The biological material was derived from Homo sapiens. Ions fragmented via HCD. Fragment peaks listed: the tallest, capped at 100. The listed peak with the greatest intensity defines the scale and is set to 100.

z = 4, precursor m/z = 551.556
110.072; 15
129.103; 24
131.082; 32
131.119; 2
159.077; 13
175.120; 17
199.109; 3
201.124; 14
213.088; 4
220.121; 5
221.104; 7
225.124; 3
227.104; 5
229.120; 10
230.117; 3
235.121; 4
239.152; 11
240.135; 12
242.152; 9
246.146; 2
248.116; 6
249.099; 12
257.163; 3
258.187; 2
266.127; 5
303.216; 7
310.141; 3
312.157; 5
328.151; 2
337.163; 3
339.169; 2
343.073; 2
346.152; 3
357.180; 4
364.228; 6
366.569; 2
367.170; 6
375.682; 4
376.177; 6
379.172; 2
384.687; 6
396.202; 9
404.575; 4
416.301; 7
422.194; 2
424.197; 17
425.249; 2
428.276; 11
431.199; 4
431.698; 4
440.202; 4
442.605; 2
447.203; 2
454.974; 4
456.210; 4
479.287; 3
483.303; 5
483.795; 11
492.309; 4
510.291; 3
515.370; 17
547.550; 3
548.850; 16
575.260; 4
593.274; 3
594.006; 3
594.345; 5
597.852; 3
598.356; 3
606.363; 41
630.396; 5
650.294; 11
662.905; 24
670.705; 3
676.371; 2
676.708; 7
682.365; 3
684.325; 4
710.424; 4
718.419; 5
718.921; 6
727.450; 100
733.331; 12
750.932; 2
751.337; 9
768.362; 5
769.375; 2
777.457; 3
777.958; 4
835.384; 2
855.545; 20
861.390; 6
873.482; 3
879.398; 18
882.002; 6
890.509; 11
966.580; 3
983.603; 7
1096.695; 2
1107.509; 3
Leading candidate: SAQHPETQLDLQKPDVIKR
Assignment confidence: confident, 99%
Modified residues: none
Calculated mass: 2202.1757 Da
Explained intensity: 79%
Source protein: Centrosomal protein of 85 kDa (CEP85, Q6P2H3)
Residues: 710-728
Species: Homo sapiens
Order taken from the database: S1-A2, Q3-H4, P5-E6
Peak annotations:
y1: 175.12
y2: 303.22
y3: 416.30
y4: 515.37
y4++: 258.19
y5: 630.40
y6: 727.45
y6++: 364.23
y7: 855.55
y7++: 428.28
y8: 983.60
y8++: 492.31
y9: 1096.70
y9++: 548.85
y10++: 606.36
y10+++: 404.58
y11++: 662.91
y13++: 777.46
y15++: 890.51
y15+++: 594.01
b2: 159.08
b4: 424.20
b6: 650.29
b7: 751.34
b7++: 376.18
b8: 879.40
b8++: 440.20
b10: 1107.51
y6-NH3: 710.42
y8-NH3: 966.58
y8-H2O++: 483.30
y8-NH3++: 483.80
y10-NH3++: 597.85
y12-NH3++: 718.42
y15-NH3++: 882.00
b7-H2O: 733.33
b7-H2O++: 367.17
b8-H2O: 861.39
b8-H2O++: 431.20
a2: 131.08
a4: 396.20
internal PE-CO: 199.11
internal LD-CO: 201.12
internal PD: 213.09
internal PE: 227.10
internal LD: 229.12
internal TQ: 230.12
internal HP: 235.12
internal QL: 242.15
internal QK: 257.16
internal QH: 266.13
internal PET-H2O: 310.14
internal PDV: 312.16
internal PET: 328.15
internal AQH: 337.16
internal QLD: 357.18
internal PETQ: 456.21
internal PETQLD: 684.33
imm(H): 110.07
b8-H2O++ isotope: 431.70
y15+++ isotope: 594.35
y10-NH3++ isotope: 598.36
y12-NH3++ isotope: 718.92
y13++ isotope: 777.96